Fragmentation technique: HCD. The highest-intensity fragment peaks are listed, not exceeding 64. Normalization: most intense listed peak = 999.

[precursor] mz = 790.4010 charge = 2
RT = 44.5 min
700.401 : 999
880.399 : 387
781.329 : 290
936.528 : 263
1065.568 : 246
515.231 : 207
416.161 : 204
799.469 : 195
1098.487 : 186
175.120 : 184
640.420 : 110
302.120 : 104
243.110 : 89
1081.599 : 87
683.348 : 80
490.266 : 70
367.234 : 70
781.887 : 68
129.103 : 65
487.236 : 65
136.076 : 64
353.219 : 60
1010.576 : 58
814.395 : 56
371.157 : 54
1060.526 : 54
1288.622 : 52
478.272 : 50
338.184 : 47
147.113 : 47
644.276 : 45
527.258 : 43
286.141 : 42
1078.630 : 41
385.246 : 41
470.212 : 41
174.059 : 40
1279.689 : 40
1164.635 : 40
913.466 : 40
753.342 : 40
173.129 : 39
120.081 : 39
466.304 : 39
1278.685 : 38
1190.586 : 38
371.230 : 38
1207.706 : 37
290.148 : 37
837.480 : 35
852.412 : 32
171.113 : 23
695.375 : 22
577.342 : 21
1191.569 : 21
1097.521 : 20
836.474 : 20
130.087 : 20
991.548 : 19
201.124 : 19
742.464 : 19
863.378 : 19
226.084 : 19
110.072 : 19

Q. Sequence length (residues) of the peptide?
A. Residue count: 13.

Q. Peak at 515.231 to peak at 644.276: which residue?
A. The residue matching the gap of 129.045 is glutamate (E), residue mass 129.043.

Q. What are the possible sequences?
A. [Acetyl]-MQNVEHVPLSLDR
Assignment confidence: 0.99

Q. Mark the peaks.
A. imm(H) (110.072), int. LS-CO (173.129), b1 (174.059), y1 (175.120), int. LS (201.124), int. QN (243.110), y2 (290.148), b2 (302.120), b3 (416.161), a4 (487.236), y4 (490.266), b4 (515.231), b5 (644.276), y6 (700.401), a6 (753.342), b6 (781.329), p-NH3++ (781.887), y7 (799.469), a7 (852.412), b7-NH3 (863.378), b7 (880.399), y8 (936.528), y9 (1065.568), y10 (1164.635), y11 (1278.685), y11 M+1 (1279.689)